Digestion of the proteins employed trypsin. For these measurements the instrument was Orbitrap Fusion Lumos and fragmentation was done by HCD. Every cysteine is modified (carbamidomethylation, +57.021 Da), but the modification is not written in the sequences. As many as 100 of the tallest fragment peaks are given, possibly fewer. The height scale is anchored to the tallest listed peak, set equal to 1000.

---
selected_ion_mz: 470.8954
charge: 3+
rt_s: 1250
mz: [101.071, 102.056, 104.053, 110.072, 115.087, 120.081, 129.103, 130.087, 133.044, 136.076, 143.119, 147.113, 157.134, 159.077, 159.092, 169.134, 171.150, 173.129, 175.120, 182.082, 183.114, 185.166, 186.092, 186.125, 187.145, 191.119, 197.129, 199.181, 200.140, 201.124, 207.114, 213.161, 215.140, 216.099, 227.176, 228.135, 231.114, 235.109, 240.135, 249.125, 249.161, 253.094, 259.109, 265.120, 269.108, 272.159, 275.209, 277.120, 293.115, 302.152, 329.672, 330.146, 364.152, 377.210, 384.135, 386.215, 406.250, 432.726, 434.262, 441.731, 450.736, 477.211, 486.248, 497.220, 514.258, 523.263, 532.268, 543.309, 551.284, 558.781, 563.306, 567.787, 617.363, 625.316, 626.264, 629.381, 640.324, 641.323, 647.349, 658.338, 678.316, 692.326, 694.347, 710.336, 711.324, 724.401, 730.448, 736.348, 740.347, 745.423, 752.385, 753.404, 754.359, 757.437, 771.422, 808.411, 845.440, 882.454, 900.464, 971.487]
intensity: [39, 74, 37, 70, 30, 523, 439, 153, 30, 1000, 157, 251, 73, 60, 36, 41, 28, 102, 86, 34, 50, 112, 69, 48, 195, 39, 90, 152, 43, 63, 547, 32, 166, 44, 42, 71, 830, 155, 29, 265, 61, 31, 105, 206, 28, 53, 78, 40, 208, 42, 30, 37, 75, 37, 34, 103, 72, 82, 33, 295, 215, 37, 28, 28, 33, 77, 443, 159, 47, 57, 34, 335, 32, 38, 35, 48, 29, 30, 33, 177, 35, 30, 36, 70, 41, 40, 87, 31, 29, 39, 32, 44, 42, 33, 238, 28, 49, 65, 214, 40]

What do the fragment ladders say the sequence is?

Precursor record: m/z 470.8954 | charge 3+ | neutral mass 1409.664 Da.

Start at 19.018 (water plus a proton) and follow the y series from the C-terminus:
y1 147.113: +128.095 = K
y2 275.209: +128.096 = K
y3 406.250: +131.041 = M
y4 543.309: +137.059 = H
y5 658.338: +115.029 = D
y6 771.422: +113.084 = L/I
y7 900.464: +129.042 = E
The gap from the last y ion to the whole peptide (MH+) is 510.21, which corresponds to a gap (residues unknown)

Together the steps give {510.21}ELDHMKK, with each open stretch written as its mass. I and L are not distinguished.

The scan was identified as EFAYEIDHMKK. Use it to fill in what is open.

EFAY accounts for the 510.21 gap (calc. 510.211).
The peptide's calculated mass is 1409.665 Da.

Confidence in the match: 99%
Peak labels: y1 = 147.113, y2 = 275.209, y3 = 406.250, y4 = 543.309, y4++ = 272.159, y5 = 658.338, y5++ = 329.672, y6 = 771.422, y6++ = 386.215, y7 = 900.464, y7++ = 450.736, y8++ = 532.268, y9++ = 567.787, y10++ = 641.323, b2 = 277.120, y1-H2O = 129.103, y1-NH3 = 130.087, y5-H2O = 640.324, y6-H2O = 753.404, y6-H2O++ = 377.210, y7-H2O = 882.454, y7-H2O++ = 441.731, y8-H2O++ = 523.263, y9-H2O++ = 558.781, b2-H2O = 259.109, b3-H2O = 330.146, a1 = 102.056, a2 = 249.125, int AY-CO = 207.114, int AY = 235.109, int DH = 253.094, int YE-CO = 265.120, int HM = 269.108, int YE = 293.115, int AYE = 364.152, int DHM = 384.135, int IDHM = 497.220, imm M = 104.053, imm H = 110.072, imm F = 120.081, imm Y = 136.076